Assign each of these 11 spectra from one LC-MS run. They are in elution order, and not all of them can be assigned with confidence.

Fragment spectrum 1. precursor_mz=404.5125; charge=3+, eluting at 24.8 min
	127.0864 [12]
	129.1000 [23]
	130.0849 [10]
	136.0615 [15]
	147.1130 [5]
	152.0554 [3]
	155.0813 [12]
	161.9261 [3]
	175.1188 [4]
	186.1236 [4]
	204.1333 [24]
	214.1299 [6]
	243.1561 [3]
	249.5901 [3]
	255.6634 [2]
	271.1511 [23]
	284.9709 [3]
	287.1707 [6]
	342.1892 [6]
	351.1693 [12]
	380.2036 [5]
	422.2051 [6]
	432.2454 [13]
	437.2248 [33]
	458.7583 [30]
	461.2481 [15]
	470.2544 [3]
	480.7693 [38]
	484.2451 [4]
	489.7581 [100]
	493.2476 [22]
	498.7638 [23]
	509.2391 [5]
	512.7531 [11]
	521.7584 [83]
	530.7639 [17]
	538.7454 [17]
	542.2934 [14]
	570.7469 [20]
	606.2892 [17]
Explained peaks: y1+ +K (147.1130), y2+ +G (204.1333), y3+ +M(ox) (351.1693), y4+ +A (422.2051), y5+ +S (509.2391), y6+ +P (606.2892), y11++ (570.7469), b4+ (342.1892), y1-NH3+ (130.0849), y2-H2O+ (186.1236), y3-CH4SO+ (287.1707), y6-CH4SO+ (542.2934), y10-H3PO4++ (493.2476), y11-H3PO4++ (521.7584), y11-CH4SO++ (538.7454), int(GGR) (271.1511)
Shortlist:
* AGGRPS(ph)PSAM(ox)GK	0.99
Modifications: phosphorylation on S6 and oxidation on M10 | Protein match: La-related protein 4B (LARP4B, Q92615) | Order not shown by the fragments: G2-R4, P5-S6

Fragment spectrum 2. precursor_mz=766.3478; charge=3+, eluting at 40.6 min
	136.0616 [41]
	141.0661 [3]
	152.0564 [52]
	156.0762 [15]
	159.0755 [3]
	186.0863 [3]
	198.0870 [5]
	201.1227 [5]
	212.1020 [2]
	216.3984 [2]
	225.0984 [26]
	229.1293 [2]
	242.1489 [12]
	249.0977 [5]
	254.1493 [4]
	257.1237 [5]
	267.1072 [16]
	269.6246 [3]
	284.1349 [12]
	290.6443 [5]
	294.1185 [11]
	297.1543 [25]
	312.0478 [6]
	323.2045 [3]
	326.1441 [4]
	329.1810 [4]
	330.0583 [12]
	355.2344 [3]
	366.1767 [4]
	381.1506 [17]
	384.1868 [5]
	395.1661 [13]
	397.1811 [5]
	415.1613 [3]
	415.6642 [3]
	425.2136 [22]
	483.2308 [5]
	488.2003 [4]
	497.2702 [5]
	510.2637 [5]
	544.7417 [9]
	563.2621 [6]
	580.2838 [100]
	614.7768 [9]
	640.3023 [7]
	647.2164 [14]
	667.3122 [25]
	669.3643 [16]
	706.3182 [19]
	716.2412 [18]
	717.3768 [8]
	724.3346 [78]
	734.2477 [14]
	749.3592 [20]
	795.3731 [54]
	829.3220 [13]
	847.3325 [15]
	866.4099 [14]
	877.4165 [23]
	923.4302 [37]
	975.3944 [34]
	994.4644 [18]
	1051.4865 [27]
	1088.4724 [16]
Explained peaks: y1+ +H (156.0762), y2+ +Q (284.1349), y4+ +AQ (483.2308), y5+ +P (580.2838), y5++ (290.6443), y6+ +S (667.3122), y7+ +G (724.3346), y8+ +A (795.3731), y9+ +A (866.4099), y10+ +G (923.4302), y11+ +A (994.4644), y12+ +G (1051.4865), b2+ +SH (225.0984), b6+ (647.2164), b7+ +S (734.2477), b8+ +L (847.3325), b9+ +Q (975.3944), b9++ (488.2003), b10+ +L (1088.4724), b10++ (544.7417), y2-NH3+ (267.1072), y3-NH3+ (395.1661), y3-NH3++ (198.0870), y5-NH3+ (563.2621), y7-H2O+ (706.3182), b3-H2O+ (294.1185), b4-H3PO4+ (381.1506), b7-H2O+ (716.2412), b8-H3PO4+ (749.3592), b8-H2O+ (829.3220), b8-H2O++ (415.1613), b9-H3PO4+ (877.4165), b12-H2O++ (614.7768), int(AS-H2O) (141.0661), int(AS) (159.0755), int(GAG) (186.0863), int(SL) (201.1227), int(QQ-CO) (229.1293), int(LQ) (242.1489), int(QQ) (257.1237), int(PAQ) (297.1543), int(SLQ) (329.1810), int(LQL) (355.2344), int(SPAQ) (384.1868), int(PAQQ) (425.2136), int(PASLQ) (497.2702), b8-H2O++ M+1 (415.6642)
Shortlist:
* SHSS(ph)PASLQLGTGAGAAGSPAQQH	0.55
* SHS(ph)SPASLQLGTGAGAAGSPAQQH	0.45
Localization is not certain.
Protein match: WW domain-containing transcription regulator protein 1 (WWTR1, Q9GZV5)

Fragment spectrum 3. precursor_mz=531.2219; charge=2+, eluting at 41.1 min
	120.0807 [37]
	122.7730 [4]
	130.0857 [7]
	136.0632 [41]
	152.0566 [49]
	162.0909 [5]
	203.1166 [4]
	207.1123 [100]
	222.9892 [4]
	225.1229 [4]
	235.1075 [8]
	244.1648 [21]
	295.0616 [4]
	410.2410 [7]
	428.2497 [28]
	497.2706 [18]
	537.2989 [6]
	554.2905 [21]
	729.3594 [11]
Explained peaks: y2+ +PK (244.1648), y4+ +PS (428.2497), b2+ +SF (235.1075), y1-NH3+ (130.0857), y4-H2O+ (410.2410), y5-H3PO4+ (497.2706), y7-H3PO4+ (729.3594), a2+ (207.1123), imm(F) (120.0807)
Shortlist:
* SFMTS(ph)PSPK	0.70

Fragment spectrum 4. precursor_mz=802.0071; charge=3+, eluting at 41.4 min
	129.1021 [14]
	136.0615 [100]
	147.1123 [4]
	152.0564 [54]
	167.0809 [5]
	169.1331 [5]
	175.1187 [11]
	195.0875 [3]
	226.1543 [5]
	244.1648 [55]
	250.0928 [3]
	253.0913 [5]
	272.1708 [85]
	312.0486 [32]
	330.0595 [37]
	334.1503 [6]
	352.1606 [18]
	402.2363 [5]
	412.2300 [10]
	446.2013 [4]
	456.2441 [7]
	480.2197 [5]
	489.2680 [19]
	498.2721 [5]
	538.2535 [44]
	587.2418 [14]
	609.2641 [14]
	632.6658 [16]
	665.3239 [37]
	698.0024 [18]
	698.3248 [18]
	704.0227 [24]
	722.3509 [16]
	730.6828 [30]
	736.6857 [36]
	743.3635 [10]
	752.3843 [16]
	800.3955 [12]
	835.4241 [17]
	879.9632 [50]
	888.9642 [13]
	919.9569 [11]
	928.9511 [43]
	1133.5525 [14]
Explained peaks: y1+ +R (175.1187), y2+ +P (272.1708), y10++ (587.2418), b3+ +VDH (352.1606), b5+ +GA (480.2197), b6+ +E (609.2641), b7+ +I (722.3509), b8+ +I (835.4241), y4-H3PO4+ (412.2300), y10-H3PO4++ (538.2535), b3-H2O+ (334.1503), b11-H3PO4+ (1133.5525)
Shortlist:
* VDHGAEIITQS(ph)PGRSS(ph)VAS(ph)PR	0.35
* VDHGAEIITQS(ph)PGRS(ph)SVAS(ph)PR	0.35
* VDHGAEIITQS(ph)PGRS(ph)S(ph)VASPR	0.10
Localization is not certain.
Protein match: Microtubule-associated protein 2 (MAP2, P11137)

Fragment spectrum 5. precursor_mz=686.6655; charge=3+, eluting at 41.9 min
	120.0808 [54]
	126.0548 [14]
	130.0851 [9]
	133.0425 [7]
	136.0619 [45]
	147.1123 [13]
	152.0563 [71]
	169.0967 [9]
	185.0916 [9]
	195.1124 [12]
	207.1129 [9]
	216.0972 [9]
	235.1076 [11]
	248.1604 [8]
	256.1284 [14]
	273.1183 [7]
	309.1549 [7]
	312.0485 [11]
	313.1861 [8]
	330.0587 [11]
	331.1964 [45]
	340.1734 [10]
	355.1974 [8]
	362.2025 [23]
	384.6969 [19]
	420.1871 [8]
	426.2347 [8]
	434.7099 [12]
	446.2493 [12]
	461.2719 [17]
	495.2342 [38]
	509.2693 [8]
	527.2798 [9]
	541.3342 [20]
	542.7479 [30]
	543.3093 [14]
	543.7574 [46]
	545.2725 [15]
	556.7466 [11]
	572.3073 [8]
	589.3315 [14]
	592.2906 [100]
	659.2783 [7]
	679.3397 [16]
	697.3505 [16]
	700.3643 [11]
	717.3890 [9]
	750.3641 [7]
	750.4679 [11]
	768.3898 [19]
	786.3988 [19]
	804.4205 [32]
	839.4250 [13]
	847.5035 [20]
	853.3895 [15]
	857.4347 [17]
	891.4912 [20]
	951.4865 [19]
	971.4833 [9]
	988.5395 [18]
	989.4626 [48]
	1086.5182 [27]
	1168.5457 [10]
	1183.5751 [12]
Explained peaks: -
Shortlist: none found

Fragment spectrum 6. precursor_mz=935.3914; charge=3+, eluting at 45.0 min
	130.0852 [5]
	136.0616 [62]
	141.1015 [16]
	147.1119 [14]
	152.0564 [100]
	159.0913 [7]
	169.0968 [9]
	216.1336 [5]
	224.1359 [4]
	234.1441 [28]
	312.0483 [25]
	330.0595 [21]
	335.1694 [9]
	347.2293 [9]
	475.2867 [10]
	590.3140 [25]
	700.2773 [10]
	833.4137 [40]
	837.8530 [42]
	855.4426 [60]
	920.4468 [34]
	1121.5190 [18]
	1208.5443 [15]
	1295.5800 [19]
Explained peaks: y1+ +K (147.1119), y2+ +S (234.1441), y3+ +L (347.2293), y4+ +Q (475.2867), y5+ +D (590.3140), y7+ +GW (833.4137), y8+ +S (920.4468), y10+ +SN (1121.5190), y11+ +S (1208.5443), y12+ +S (1295.5800), b2+ +AP (169.0968), y1-NH3+ (130.0852), y2-H2O+ (216.1336), b4-H3PO4+ (335.1694), a2+ (141.1015), imm(W) (159.0913)
Shortlist:
* APPS(ph)PSTTSSNNNSSSSSNSGWDQLSK	0.55
* APPSPS(ph)TTSSNNNSSSSSNSGWDQLSK	0.05
* APPSPSTTS(ph)SNNNSSSSSNSGWDQLSK	0.05
* APPSPSTTSS(ph)NNNSSSSSNSGWDQLSK	0.05
Localization is not certain.

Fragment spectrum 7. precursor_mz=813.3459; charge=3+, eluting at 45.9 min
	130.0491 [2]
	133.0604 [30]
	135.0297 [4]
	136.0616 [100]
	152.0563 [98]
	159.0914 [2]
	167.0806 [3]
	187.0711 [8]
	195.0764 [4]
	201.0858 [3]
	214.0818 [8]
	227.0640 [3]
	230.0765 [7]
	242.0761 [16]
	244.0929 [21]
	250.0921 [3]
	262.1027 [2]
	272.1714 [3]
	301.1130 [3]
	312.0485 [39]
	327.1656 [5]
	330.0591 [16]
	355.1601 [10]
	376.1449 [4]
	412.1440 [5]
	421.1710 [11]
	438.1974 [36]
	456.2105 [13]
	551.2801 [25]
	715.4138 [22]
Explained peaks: -
Shortlist:
* EENN(deam)DS(ph)TENPQQGQGRQNAIK	0.10
* EEN(deam)NDS(ph)TENPQQGQGRQNAIK	0.10
* EENNDS(ph)TENPQQGQGRQN(deam)AIK	0.10
* EENNDS(ph)TEN(deam)PQQGQGRQNAIK	0.05

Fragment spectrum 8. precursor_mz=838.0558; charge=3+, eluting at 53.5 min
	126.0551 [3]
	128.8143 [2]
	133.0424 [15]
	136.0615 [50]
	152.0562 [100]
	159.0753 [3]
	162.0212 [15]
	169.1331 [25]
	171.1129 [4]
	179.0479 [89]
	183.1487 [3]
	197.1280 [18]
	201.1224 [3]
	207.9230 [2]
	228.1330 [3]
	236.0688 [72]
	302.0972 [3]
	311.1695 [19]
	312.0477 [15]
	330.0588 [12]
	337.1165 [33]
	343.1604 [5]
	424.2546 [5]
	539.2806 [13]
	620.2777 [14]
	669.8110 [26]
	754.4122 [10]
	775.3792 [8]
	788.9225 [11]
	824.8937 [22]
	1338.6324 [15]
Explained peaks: y1+ +C(cam) (179.0479), y2+ +G (236.0688), y3+ +T (337.1165), b2+ +VP (197.1280), b12++ (669.8110), b15++ +PVN (824.8937), a2+ (169.1331), int(TG) (159.0753), int(GL) (171.1129), int(NI) (228.1330), int(DEG) (302.0972), int(PVN) (311.1695), int(NID) (343.1604), int(PVNI) (424.2546), int(PVNID) (539.2806), imm(C(cam)) (133.0424)
Shortlist:
* VPPPRS(ph)PQAQEAPVNIDEGLTGC(cam)	0.90
Modifications: phosphorylation on S6 and carbamidomethylation on C23 | Protein match: Microtubule-associated protein 1A (MAP1A, P78559) | Order not shown by the fragments: V1-P2, P3-A12, P13-N15, I16-L20

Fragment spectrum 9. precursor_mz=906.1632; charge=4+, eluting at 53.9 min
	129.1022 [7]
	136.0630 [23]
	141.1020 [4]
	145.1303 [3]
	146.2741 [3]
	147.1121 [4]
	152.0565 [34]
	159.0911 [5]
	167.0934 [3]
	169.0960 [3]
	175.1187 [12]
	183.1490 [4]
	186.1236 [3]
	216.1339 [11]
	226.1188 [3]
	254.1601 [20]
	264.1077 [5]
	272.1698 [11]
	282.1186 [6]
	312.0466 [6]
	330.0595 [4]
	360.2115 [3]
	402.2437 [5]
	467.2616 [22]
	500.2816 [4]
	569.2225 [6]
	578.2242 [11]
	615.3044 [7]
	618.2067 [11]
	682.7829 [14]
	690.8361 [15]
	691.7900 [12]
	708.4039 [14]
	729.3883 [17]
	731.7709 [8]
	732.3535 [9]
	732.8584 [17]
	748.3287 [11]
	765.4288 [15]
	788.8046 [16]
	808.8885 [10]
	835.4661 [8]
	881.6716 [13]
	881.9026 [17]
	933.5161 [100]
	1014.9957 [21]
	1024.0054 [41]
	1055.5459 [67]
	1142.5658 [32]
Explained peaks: y1+ +R (175.1187), y4+ +GLG (402.2437), y7+ +PTE (729.3883), y11+ (1055.5459), y12+ +S (1142.5658), b3+ +SGH (282.1186), b12++ (578.2242), b14++ +IN (691.7900), b15++ +L (748.3287), y6-NH3+ (615.3044), y20-H3PO4++ (1014.9957), b3-H2O+ (264.1077), b12-H2O++ (569.2225), b14-H2O++ (682.7829), p-H3PO4++++ (881.6716), int(PAG) (226.1188)
Shortlist:
* SGHSDSN(deam)GFAGHINLPDLVQQS(ph)HSPAGTPTEGLGR	0.85
Modifications: deamidation on N7 and phosphorylation on S22 | Protein match: TRAF2 and NCK-interacting protein kinase (TNIK, Q9UKE5) | Order not shown by the fragments: S1-H3, S4-H12, I13-N14, P16-H23, P25-T28, P29-E31, G32-G34

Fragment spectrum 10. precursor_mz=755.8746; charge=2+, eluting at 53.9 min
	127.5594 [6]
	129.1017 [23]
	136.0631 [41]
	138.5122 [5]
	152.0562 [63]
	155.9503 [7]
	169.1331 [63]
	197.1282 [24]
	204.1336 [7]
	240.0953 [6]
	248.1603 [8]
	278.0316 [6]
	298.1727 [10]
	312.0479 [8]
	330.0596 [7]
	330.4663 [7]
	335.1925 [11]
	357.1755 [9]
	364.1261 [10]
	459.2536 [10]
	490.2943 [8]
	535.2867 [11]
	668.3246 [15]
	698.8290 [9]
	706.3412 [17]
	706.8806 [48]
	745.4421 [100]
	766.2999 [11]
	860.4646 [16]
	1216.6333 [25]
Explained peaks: y2+ +TK (248.1603), y3+ +S (335.1925), y7+ (745.4421), y8+ +D (860.4646), b2+ +PV (197.1282), b3+ +S(ph) (364.1261), b7+ (766.2999), y1-H2O+ (129.1017), y12-H3PO4+ (1216.6333), y13-NH3++ (698.8290), b7-H3PO4+ (668.3246), a2+ (169.1331), p-H3PO4++ (706.8806)
Shortlist:
* PVS(ph)SSIDPSLLSTK	0.60
* PVSS(ph)SIDPSLLSTK	0.15
* PVSSS(ph)IDPSLLSTK	0.15
Localization is not certain.
Protein match: Neuron navigator 1 (NAV1, Q8NEY1)

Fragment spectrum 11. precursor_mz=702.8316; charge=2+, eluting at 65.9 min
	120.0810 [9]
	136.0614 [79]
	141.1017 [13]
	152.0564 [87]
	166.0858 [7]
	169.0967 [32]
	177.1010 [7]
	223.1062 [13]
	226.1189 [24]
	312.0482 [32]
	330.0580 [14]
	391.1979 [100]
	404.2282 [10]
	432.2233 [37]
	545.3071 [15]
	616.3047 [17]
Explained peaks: y1+ +F (166.0858), y2+ +G (223.1062), y4+ +PA (391.1979), y7+ +GPA (616.3047), int(GPA) (226.1189), imm(F) (120.0810)
Shortlist:
* SS(ph)PPVLQGPAPAGF	0.70
* S(ph)SPPVLQGPAPAGF	0.10
Localization is not certain.

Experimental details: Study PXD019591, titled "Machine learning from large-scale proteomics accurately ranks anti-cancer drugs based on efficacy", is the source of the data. Organism: Homo sapiens. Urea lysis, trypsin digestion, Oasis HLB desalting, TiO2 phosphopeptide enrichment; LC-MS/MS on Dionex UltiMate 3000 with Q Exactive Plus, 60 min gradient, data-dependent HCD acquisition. Protein digestion was performed with trypsin. The instrument was Q Exactive Plus.